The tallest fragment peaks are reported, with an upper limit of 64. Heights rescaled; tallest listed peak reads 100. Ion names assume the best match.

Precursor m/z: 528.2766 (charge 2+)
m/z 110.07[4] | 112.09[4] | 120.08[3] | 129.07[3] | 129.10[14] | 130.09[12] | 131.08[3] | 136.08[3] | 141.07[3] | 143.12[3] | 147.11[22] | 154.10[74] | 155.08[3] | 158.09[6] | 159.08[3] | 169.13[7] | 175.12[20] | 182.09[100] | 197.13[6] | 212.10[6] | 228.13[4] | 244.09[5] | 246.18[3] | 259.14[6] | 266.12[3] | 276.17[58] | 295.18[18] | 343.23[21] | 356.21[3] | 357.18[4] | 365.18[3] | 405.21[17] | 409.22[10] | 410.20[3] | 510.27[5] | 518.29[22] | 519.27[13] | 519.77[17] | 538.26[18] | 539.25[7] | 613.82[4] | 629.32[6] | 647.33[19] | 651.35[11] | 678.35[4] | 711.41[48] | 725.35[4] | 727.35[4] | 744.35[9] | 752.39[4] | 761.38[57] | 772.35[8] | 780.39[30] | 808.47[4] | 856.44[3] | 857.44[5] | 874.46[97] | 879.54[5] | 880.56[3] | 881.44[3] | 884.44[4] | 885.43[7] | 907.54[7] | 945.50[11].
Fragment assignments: none
Plausible peptides: no confident match
Precursor neutral mass: 1054.539 Da

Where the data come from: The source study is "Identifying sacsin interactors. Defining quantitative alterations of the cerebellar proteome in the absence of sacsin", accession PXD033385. Species listed for the study: Homo sapiens and Mus musculus. The sample: strain: C57BL/6; material: cerebellum; genotype: wild type; extract: whole tissue lysate (8 M urea); method: Orbitrap Exploris 480. enzyme=trypsin. Method used for fragmentation: HCD.